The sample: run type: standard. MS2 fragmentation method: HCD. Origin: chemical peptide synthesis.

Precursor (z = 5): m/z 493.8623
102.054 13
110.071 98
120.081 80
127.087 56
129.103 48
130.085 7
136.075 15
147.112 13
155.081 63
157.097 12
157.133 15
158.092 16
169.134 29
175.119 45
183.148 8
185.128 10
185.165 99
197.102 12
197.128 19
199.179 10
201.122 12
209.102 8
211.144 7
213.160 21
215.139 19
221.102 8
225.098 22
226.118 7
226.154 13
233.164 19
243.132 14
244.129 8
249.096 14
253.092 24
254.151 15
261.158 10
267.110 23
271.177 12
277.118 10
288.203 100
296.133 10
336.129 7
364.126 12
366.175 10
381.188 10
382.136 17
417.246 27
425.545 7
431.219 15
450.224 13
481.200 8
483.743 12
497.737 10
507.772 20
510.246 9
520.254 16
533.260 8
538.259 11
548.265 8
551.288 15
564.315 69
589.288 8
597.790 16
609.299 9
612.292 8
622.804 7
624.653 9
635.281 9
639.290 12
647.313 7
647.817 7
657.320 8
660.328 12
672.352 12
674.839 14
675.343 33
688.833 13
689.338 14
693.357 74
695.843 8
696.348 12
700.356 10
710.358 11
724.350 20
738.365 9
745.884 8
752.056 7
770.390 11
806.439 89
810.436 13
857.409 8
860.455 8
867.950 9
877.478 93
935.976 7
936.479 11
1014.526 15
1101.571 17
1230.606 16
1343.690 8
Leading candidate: IVGPVEHDKFIESHALEFELR
Confidence: almost certain, 99%
PTMs: none
Formula: C113H173N29O33
Calculated monoisotopic mass: 2464.2751 Da
Precursor mass error: +0.0 ppm
Intensity explained: 75%
Neutral mass: 2464.275 Da
Peak assignments:
ion	m/z
y1+	175.119
y2+	288.203
y3+	417.246
y4+	564.315
y5+	693.357
y6+	806.439
y7+	877.478
y8++	507.772
y9+	1101.571
y9++	551.288
y10+	1230.606
y11+	1343.690
y11++	672.352
y12++	745.884
y15++	935.976
y17+++	700.356
b2+	213.160
y1-NH3+	158.092
y2-NH3+	271.177
y5-H2O+	675.343
y7-NH3+	860.455
a2+	185.165
internal-GP-CO	127.087
internal-VG-CO	129.103
internal-GP	155.081
internal-VG	157.097
internal-AL-CO	157.133
internal-PV-CO	169.134
internal-AL	185.128
internal-SH-CO	197.102
internal-PV	197.128
internal-HA	209.102
internal-IE-CO	215.139
internal-SH	225.098
internal-FI-CO	233.164
internal-IE	243.132
internal-DK	244.129
internal-EH-H2O	249.096
internal-HD	253.092
internal-VGP	254.151
internal-FI	261.158
internal-EH	267.110
internal-EF	277.118
internal-SHA	296.133
internal-EHD-H2O	364.126
internal-VEH	366.175
internal-HDK	381.188
internal-EHD	382.136
immonium E	102.054
immonium H	110.071
immonium F	120.081
y15++ M+1	936.479